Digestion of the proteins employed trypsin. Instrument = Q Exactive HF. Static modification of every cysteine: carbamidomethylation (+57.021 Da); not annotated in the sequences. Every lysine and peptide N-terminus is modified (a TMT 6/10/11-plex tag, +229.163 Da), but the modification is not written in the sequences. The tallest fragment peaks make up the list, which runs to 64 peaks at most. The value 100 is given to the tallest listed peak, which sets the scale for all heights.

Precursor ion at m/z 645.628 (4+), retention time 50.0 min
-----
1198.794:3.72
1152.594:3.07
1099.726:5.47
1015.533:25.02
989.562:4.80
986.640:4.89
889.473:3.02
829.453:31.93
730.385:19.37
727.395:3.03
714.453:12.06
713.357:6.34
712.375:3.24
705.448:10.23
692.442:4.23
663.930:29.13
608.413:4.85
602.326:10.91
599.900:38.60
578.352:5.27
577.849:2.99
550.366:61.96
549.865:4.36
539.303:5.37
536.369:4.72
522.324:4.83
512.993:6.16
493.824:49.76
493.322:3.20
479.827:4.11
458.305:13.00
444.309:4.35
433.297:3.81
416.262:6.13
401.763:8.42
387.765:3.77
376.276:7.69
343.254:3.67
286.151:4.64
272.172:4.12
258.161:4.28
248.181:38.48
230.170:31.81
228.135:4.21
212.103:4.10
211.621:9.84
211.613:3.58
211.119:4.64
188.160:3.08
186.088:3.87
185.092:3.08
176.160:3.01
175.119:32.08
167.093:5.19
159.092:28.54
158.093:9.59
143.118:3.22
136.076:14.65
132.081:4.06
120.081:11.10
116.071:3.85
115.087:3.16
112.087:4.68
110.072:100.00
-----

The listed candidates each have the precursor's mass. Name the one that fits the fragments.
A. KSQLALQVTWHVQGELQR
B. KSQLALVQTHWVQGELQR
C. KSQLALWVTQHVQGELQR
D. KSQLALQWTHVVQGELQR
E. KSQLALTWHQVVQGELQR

KSQLALVQTHWVQGELQR, candidate B.

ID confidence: confident, 99%
Marked peaks: y1 (175.119) | y3 (416.262) | y5 (602.326) | y6 (730.385) | y7 (829.453) | y8 (1015.533) | y9 (1152.594) | b3(2+) (401.763) | b4(2+) (458.305) | b5 (986.640) | b5(2+) (493.824) | b6 (1099.726) | b6(2+) (550.366) | b7 (1198.794) | b7(2+) (599.900) | b8(2+) (663.930) | b9(2+) (714.453) | b10(3+) (522.324) | y1-17 (158.093) | y2-17 (286.151) | y6-18 (712.375) | y6-17 (713.357) | b9-18(2+) (705.448) | internal QG (186.088) | internal VQ (228.135) | immonium H (110.072) | immonium R-17 (112.087) | immonium W (159.092) | tag ion (230.170)